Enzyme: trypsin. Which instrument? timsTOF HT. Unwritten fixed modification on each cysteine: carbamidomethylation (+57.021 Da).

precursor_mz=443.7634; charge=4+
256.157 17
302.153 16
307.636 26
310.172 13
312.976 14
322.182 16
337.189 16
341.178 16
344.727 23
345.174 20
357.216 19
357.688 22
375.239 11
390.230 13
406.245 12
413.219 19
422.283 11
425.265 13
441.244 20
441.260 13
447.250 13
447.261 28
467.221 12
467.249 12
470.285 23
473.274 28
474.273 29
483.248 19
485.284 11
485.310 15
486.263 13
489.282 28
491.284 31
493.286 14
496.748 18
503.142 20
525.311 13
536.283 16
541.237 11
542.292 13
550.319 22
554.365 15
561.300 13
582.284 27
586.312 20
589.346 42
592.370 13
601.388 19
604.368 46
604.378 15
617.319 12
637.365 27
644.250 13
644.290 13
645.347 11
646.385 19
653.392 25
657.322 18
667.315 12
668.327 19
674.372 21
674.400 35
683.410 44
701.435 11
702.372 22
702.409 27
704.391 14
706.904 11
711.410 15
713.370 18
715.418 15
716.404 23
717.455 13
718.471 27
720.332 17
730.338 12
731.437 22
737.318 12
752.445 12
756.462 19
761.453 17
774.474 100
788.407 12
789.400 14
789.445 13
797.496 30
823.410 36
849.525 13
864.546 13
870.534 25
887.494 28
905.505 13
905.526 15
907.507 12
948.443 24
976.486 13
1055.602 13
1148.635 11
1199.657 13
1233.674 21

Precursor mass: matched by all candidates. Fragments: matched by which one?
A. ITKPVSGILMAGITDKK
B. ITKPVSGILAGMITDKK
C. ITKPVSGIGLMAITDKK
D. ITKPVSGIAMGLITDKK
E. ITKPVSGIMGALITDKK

Answer: D
Compare the matched b and y ions: 6 for A, 6 for B, 6 for C, 10 for D and 8 for E.

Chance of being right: 0.99
Peak annotations:
774.474 → y7+
604.368 → y5+
683.410 → b7+
491.284 → y4+
887.494 → y8-H2O+
473.274 → y4-H2O+
1233.674 → y12+
756.462 → y7-H2O+
357.216 → VSGI internal
302.153 → MGL internal
715.418 → y14++
425.265 → b9-H2O++
1055.602 → b11+
390.230 → y3+
717.455 → y6+
849.525 → b9-H2O+
905.505 → y8+
422.283 → b4-H2O+
706.904 → y14-NH3++